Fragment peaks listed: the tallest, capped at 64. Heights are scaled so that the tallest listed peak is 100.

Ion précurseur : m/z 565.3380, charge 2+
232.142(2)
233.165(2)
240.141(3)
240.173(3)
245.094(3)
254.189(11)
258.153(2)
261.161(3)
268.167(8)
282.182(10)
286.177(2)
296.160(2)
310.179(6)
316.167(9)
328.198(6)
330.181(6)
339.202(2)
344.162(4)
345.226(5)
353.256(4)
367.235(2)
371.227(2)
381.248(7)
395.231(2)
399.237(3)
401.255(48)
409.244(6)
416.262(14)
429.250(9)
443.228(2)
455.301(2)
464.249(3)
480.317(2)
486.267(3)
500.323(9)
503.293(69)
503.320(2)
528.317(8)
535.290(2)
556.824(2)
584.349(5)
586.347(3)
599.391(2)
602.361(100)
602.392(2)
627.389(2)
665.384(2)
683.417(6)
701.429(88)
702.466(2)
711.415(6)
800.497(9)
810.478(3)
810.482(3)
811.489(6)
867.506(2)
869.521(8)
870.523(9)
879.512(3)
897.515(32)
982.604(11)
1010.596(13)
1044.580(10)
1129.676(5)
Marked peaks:
232.142: y2
345.226: y3
416.262: y4
503.293: y5
602.361: y6
701.429: y7
800.497: y8
869.521: y9
982.604: y10
261.161: b2
330.181: b3
429.250: b4
528.317: b5
627.389: b6
328.198: y3-17
399.237: y4-17
486.267: y5-17
584.349: y6-18
683.417: y7-18
233.165: a2
401.255: a4
500.323: a5
599.391: a6
556.824: precursor-17^2
1129.676: precursor
268.167: S[Dehydrated]VV internal
282.182: LS[Dehydrated]V internal
286.177: VVS internal
367.235: S[Dehydrated]VVV internal
371.227: VSAL internal
381.248: LS[Dehydrated]VV internal
870.523: y9 iso1
Shortlist:
- FLS[Dehydrated]VVVSALGR (prob. 90%)
Molecular formula: C53H88N14O13
Error: -3.6 ppm
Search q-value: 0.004

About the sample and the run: The peptides come from proteins digested with trypsin. The peptides were measured on timsTOF Pro.